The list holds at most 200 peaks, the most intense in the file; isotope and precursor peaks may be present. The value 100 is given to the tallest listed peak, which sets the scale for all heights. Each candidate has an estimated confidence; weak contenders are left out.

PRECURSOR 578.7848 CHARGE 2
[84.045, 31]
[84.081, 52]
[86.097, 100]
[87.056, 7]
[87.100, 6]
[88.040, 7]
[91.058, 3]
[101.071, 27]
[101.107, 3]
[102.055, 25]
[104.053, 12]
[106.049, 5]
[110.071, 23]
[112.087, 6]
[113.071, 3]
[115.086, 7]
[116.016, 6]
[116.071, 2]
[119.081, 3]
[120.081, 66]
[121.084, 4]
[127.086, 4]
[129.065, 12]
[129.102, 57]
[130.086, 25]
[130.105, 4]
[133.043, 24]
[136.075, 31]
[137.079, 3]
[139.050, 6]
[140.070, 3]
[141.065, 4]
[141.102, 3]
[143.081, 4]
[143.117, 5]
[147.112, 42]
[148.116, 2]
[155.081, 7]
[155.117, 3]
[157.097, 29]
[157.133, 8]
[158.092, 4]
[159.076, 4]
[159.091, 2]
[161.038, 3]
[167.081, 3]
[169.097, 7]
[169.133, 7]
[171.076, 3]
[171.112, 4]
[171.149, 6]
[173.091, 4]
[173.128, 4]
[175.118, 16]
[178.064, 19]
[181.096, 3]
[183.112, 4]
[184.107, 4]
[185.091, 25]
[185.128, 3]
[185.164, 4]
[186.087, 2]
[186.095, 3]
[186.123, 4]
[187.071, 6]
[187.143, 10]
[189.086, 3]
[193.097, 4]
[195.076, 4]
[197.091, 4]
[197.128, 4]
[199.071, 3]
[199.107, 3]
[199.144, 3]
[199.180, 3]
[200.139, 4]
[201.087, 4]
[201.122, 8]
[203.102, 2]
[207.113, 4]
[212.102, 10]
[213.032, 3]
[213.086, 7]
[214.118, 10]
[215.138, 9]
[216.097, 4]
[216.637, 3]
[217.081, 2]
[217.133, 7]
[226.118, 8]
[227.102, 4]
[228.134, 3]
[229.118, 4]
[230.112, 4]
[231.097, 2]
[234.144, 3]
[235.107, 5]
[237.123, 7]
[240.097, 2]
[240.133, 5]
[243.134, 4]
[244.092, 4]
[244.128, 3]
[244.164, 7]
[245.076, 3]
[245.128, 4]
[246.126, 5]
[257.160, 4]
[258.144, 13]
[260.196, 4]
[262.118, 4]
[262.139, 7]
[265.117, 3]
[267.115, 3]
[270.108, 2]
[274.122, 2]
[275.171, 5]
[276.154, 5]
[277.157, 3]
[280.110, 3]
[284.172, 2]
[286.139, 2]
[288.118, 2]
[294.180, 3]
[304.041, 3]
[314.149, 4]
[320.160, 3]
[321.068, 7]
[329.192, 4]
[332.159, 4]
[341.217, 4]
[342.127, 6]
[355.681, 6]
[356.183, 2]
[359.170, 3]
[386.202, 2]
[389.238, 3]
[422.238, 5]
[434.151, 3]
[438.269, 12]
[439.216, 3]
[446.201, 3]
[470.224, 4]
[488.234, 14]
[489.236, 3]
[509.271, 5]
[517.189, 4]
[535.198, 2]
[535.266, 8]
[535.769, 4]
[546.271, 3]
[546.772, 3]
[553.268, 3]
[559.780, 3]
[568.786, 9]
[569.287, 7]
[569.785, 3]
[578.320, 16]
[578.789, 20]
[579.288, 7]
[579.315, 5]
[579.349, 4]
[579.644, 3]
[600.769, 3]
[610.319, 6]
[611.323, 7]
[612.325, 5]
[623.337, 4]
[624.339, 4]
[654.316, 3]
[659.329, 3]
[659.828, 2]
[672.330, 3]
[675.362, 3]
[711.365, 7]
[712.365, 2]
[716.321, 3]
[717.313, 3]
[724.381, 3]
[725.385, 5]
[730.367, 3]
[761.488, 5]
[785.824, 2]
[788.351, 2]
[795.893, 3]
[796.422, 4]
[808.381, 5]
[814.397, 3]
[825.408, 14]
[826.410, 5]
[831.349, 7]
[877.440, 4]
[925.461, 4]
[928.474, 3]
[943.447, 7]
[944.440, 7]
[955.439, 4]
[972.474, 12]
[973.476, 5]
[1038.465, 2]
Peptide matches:
1. SPFNTTSFQK (0.99)
Chemical formula: C52H77N13O17
Calculated mass: 1155.5560 Da
Share of listed intensity explained: 34%
Bonds covered: 9 of 9
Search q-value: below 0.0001
Protein match: Elongator complex protein 4 (ELP4, A0A671VTU1)
Precursor neutral mass: 1155.555 Da
Stretches of unproven order: none
Annotated peaks:
147.112	y1
275.171	y2
422.238	y3
509.271	y4
610.319	y5
711.365	y6
825.408	y7
972.474	y8
535.266	y9²⁺
185.091	b2
332.159	b3
446.201	b4
129.102	y1-H2O
130.086	y1-NH3
257.160	y2-H2O
258.144	y2-NH3
808.381	y7-NH3
167.081	b2-H2O
314.149	b3-H2O
717.313	b7-H2O
157.097	a2
359.170	internal PFN
84.045	Q-NH3 immonium
84.081	K-NH3 immonium
87.056	N immonium
101.071	Q immonium
101.107	K immonium
120.081	F immonium
121.084	F immonium M+1
130.105	y1-H2O M+1
148.116	y1 M+1
535.769	y9²⁺ M+1
712.365	y6 M+1
826.410	y7 M+1
973.476	y8 M+1

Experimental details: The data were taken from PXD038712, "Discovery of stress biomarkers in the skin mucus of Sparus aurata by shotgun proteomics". Derived from Sparus aurata. The sample: material: skin mucus; treatment: hypoxia. Protease used: trypsin. Data acquired on Q Exactive.